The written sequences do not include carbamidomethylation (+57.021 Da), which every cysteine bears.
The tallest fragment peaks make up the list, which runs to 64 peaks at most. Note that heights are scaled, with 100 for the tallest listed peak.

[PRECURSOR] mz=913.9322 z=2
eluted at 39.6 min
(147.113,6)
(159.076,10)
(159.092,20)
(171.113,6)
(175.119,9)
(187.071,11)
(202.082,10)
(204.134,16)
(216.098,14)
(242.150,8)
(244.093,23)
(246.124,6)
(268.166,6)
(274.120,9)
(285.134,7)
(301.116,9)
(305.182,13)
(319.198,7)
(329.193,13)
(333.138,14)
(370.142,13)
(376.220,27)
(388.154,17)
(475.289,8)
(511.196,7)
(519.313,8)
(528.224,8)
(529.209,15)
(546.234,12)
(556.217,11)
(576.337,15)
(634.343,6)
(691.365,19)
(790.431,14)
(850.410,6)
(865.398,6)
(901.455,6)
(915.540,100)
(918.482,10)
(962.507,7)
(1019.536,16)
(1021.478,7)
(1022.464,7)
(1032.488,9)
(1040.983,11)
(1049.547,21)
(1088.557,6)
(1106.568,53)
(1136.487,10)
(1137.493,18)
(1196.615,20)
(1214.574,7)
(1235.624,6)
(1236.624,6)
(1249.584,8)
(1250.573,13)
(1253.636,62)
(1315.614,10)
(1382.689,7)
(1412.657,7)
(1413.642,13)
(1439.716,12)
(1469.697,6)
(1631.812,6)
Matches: unknown
Neutral mass: 1825.850 Da

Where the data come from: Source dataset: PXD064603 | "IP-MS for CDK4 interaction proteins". The sample was obtained from Homo sapiens. Recorded for this sample: strain: HEK-293T; material: cells; genotype: Flag empty vector; treatment: anti-Flag immunoprecipitation; time: 48 h after transfection; extract: Flag M2-agarose pull-down, SDS-PAGE. Proteolytic enzyme: trypsin. Acquired on Orbitrap Fusion Lumos with HCD.